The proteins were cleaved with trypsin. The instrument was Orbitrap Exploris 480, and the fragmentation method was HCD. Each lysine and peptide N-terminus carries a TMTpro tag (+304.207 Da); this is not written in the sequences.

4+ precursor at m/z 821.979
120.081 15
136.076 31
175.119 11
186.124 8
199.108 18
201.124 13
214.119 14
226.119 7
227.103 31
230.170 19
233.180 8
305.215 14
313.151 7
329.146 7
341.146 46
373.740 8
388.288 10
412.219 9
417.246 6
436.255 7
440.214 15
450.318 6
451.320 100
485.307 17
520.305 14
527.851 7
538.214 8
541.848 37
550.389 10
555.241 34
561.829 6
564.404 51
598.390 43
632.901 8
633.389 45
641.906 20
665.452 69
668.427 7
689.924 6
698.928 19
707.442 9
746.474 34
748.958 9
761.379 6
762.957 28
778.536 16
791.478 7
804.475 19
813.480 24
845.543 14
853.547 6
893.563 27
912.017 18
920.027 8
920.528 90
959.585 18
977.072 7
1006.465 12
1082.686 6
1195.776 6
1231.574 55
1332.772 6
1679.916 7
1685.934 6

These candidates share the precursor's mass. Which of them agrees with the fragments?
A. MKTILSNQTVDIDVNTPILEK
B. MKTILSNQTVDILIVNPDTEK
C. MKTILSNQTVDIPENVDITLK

C (MKTILSNQTVDIPENVDITLK).

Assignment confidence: almost certain, 99%
Interpreted peaks: 451.320: y1, 564.404: y2, 665.452: y3, 778.536: y4, 893.563: y5, 1332.772: y9, 436.255: b1, 485.307: b3++, 1082.686: b4, 541.848: b4++, 1195.776: b5, 598.390: b5++, 641.906: b6++, 698.928: b7++, 762.957: b8++, 813.480: b9++, 920.528: b11++, 977.072: b12++, 632.901: b6-H2O++, 633.389: b6-NH3++, 689.924: b7-H2O++, 804.475: b9-H2O++, 912.017: b11-NH3++, 186.124: internal-NV-CO, 199.108: internal-PE-CO, 201.124: internal-LS, 214.119: internal-NV, 227.103: internal-PE, 329.146: internal-NVD, 341.146: internal-PEN, 440.214: internal-PENV, 555.241: internal-PENVD, 305.215: intact tag